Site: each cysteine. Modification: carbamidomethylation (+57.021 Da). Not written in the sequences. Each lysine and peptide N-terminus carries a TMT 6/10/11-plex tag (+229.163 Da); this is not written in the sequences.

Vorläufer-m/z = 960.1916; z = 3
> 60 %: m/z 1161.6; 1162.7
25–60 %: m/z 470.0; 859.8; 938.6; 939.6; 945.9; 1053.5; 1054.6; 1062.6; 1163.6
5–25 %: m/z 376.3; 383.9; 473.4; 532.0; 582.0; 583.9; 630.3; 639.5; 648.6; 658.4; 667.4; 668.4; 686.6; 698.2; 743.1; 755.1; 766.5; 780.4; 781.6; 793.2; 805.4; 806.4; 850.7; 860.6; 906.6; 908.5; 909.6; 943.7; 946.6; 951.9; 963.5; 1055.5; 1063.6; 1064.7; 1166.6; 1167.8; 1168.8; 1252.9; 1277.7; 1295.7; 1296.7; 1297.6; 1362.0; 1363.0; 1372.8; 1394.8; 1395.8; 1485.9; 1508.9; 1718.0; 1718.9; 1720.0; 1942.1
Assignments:
- y1, 376.3
- y5++, 383.9
- y7++, 470.0
- b8++, 532.0
- y9++, 583.9
- y10++, 648.6
- b4, 658.4
- y4, 667.4
- y4 isotope, 668.4
- b11++, 686.6
- y11++, 698.2
- b12++, 743.1
- y5, 766.5
- b5, 805.4
- y14-H2O++, 850.7
- y14++, 859.8
- b6, 906.6
- y7, 938.6
- b7, 963.5
- y8, 1053.5
- y8 isotope, 1054.6
- b8, 1062.6
- b8 isotope, 1063.6
- b9, 1161.6
- y9, 1166.6
- y20++, 1167.8
- y10-H2O, 1277.7
- y10, 1295.7
- y11, 1394.8
- y14, 1718.0
Ranking: {"GEELFTGVVPILVELDGDVN[-17.0265]GHK": "65%"}
Precursor neutral mass: 2877.553 Da

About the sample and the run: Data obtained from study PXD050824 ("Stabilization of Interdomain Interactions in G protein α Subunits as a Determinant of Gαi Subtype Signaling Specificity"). The sample analysed here came from Homo sapiens. Proximity-labeling proteomics compared the interaction partners of the closely related G protein subunits Gαi1 and Gαi2 to explain why Gαi1 engages targets such as PDZ-RhoGEF more strongly. Labeled proteins were digested on bead, multiplexed with TMT 11-plex and fractionated, so each run mixes all conditions. Protease for the digest: trypsin. Mass spectrometer: Orbitrap Fusion. Fragmentation method: CID. Fragments were measured at unit resolution, so match them within 0.5 m/z.